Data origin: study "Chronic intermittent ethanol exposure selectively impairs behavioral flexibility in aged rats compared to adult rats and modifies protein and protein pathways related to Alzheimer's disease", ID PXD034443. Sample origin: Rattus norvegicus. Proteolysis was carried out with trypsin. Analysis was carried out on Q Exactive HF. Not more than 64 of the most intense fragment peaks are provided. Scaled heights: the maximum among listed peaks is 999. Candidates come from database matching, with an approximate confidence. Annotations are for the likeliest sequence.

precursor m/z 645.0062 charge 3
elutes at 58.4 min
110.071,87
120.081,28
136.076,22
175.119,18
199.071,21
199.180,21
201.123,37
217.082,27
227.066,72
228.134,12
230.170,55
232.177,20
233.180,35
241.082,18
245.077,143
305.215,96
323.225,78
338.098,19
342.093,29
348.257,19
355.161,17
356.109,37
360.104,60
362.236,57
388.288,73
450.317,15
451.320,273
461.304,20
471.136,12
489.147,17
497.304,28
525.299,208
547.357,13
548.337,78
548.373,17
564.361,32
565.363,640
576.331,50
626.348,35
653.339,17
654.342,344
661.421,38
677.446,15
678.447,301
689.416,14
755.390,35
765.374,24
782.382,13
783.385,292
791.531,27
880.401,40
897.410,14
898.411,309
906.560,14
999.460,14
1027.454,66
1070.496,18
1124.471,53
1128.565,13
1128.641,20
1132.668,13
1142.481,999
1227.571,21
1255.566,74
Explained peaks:
mz,ion
451.32,y1
565.36,y2
678.45,y3
791.53,y4
906.56,y5
362.24,b1
525.30,b2
654.34,b3
783.39,b4
898.41,b5
1027.45,b6
1142.48,b7
1255.57,b8
547.36,y2-H2O
548.34,y2-NH3
661.42,y3-NH3
765.37,b4-H2O
880.40,b5-H2O
1124.47,b7-H2O
497.30,a2
626.35,a3
755.39,a4
999.46,a6
1227.57,a8
217.08,internal-ED-CO
227.07,internal-ED-H2O
228.13,internal-IN
245.08,internal-ED
342.09,internal-DED-H2O
360.10,internal-DED
489.15,internal-EDED
136.08,Y immonium
305.22,tag ion
Peptide: (tmtpro)-GYEEDEDIINK(tmtpro) [99%]
Molecular formula: C72[13C]14H135N15[15N]4O30
Precursor error: -0.3 ppm
Matched intensity: 84%
Cleavages seen: 10 of 10
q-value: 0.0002
Species: Rattus norvegicus